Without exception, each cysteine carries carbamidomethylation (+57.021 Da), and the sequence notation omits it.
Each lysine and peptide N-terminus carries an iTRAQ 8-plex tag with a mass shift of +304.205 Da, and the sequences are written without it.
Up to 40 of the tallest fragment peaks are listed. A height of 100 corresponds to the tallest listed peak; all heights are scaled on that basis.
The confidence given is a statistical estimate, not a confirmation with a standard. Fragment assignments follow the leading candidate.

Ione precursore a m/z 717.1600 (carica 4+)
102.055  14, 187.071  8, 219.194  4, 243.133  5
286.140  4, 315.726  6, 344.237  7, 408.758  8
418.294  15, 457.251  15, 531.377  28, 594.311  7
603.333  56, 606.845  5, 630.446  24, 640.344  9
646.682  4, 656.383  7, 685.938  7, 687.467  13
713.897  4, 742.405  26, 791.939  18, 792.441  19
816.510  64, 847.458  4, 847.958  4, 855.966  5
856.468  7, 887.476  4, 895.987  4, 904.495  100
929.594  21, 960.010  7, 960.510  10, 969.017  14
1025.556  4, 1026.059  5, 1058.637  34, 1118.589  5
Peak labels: {"immonium E": 102.06, "int. GE": 187.07, "int. EI": 243.13, "int. VGE": 286.14, "b(1)": 418.29, "y(4)": 457.25, "b(2)": 531.38, "y(5)": 594.31, "y(13)^3": 603.33, "y(7)^2": 606.85, "b(3)": 630.45, "y(8)^2": 656.38, "b(4)": 687.47, "y(9)^2": 713.90, "y(10)^2": 742.41, "y(11)^2": 791.94, "y(11)^2 iso1": 792.44, "b(5)": 816.51, "y(12)-17^2": 847.46, "y(12)-17^2 iso1": 847.96, "y(12)^2": 855.97, "y(12)^2 iso1": 856.47, "y(13)-17^2": 895.99, "y(13)^2": 904.50, "b(6)": 929.59, "y(14)-18^2": 960.01, "y(14)-17^2": 960.51, "y(14)^2": 969.02, "y(15)^2": 1025.56, "y(15)^2 iso1": 1026.06, "b(7)": 1058.64, "y(17)^2": 1118.59}
Possible identities:
1. LLVGEIEPQVGDVWKHPNAR [confident]
Elemental formula: C116[13C]14H209N35[15N]2O35
Theoretical neutral mass: 2864.6122 Da
Error: -0.5 ppm
Intensity explained: 92%
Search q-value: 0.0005
Protein match: ABC transporter domain-containing protein (PHATRDRAFT_27838, B7G0T6)
Residues: 701-720
Species: Phaeodactylum tricornutum
Order not shown by the fragments: W14-K15, P17-R20

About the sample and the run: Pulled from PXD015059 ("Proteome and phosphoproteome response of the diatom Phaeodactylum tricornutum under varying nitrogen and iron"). The origin of the sample is Phaeodactylum tricornutum. Proteolysis: trypsin. MS used: LTQ Orbitrap Velos.